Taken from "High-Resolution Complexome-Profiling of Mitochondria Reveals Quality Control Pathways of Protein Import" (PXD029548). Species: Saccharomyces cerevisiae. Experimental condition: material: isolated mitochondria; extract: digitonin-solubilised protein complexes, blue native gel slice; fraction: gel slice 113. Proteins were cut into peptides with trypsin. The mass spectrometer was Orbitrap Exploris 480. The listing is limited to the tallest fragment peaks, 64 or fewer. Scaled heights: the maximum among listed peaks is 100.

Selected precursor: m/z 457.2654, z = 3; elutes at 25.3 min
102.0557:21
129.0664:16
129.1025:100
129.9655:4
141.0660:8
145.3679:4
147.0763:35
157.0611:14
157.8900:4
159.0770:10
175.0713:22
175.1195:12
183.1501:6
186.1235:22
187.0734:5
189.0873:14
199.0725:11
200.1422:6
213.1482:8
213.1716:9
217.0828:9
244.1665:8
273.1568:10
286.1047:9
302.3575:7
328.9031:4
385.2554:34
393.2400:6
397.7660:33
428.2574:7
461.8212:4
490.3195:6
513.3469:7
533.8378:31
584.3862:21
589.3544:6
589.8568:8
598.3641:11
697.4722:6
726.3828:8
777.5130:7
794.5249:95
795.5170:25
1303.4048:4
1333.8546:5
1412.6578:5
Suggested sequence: SSESGKPIAKPIR (99%)
Molecular formula: C59H104N18O19
Monoisotopic mass: 1368.7725 Da
Mass error: +1.4 ppm
Bond coverage: 11 of 12
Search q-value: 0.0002
Protein's organism: Saccharomyces cerevisiae
Measured neutral mass: 1368.774 Da
Residues the ladder does not order: P11-I12
Identified fragments: 794.5249: y7 | 147.0763: a2 | 385.2554: y3 | 397.7660: y7^2 | 533.8378: y10^2 | 175.0713: b2 | 186.1235: internal-GK | 102.0557: imm. E | 584.3862: y5 | 157.0611: b2-H2O | 189.0873: internal-SE-CO | 175.1195: y1 | 598.3641: y11^2 | 199.0725: internal-SE-H2O | 273.1568: internal-SGK | 286.1047: b3-H2O | 217.0828: internal-SE | 589.8568: y11-NH3^2 | 428.2574: y12^3 | 513.3469: y4 | 777.5130: y7-NH3 | 697.4722: y6 | 490.3195: y9^2 | 589.3544: y11-H2O^2 | 461.8212: y8^2